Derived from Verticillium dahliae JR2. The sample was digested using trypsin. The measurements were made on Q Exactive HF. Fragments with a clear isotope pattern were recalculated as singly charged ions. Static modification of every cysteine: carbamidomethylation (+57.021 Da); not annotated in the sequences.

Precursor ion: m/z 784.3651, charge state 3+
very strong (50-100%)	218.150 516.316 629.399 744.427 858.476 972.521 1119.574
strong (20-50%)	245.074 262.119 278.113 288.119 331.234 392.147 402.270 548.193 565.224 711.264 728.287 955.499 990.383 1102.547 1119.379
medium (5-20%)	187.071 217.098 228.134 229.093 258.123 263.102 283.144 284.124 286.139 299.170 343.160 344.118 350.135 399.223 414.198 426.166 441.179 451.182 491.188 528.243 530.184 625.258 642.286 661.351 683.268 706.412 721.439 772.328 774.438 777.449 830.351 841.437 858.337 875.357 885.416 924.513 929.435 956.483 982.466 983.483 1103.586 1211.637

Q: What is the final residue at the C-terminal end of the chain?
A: Residue: lysine (K).

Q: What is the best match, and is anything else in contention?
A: TGEYNYFDEIFNNDLNALAK
Confidence: 0.99

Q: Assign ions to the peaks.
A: 218.150 -> y2 +AK | 331.234 -> y3 +L | 402.270 -> y4 +A | 516.316 -> y5 +N | 629.399 -> y6 +L | 744.427 -> y7 +D | 858.476 -> y8 +N | 972.521 -> y9 +N | 1119.574 -> y10 +F | 288.119 -> b3 +TGE | 451.182 -> b4 +Y | 565.224 -> b5 +N | 728.287 -> b6 +Y | 875.357 -> b7 +F | 990.383 -> b8 +D | 841.437 -> y8-NH3 | 1102.547 -> y10-NH3 | 885.416 -> y15-NH3^2 | 548.193 -> b5-NH3 | 711.264 -> b6-NH3 | 858.337 -> b7-NH3 | 187.071 -> internal GE | 228.134 -> internal LN | 229.093 -> internal NN | 262.119 -> internal FN | 263.102 -> internal FD | 278.113 -> internal YN | 299.170 -> internal LNA | 343.160 -> internal NDL | 344.118 -> internal NND | 350.135 -> internal GEY | 392.147 -> internal FDE | 414.198 -> internal DLNA | 426.166 -> internal YFD | 441.179 -> internal YNY | 491.188 -> internal FNND

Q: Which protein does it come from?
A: leucine--tRNA ligase (VDGE_07663, A0A444S4N3), residues 886 to 905; number of other genes with the same peptide: 1.